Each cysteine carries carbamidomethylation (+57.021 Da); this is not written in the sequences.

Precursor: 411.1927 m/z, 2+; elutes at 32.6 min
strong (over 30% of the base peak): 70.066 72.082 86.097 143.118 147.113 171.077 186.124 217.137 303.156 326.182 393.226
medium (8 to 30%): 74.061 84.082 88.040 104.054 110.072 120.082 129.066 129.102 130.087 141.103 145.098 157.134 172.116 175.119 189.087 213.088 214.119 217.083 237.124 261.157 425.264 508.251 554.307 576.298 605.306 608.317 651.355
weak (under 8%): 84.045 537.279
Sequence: TDPDFAR (fairly confident)
Modifications: none
Intensity explained: 33%
Backbone bonds with an ion: 4 of 6
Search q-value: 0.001
Order taken from the database: T1-D2, F5-A6
Explained peaks: 175.119 -> y1, 393.226 -> y3, 508.251 -> y4, 605.306 -> y5, 303.156 -> y5++, 217.083 -> b2, 74.061 -> a1, 189.087 -> a2, 70.066 -> imm(P), 88.040 -> imm(D), 120.082 -> imm(F)

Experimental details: Source organism: Drosophila melanogaster. The sample: material: flight muscle. The enzyme used for digestion was trypsin. Spectra were acquired by HCD fragmentation; the instrument was Q Exactive HF.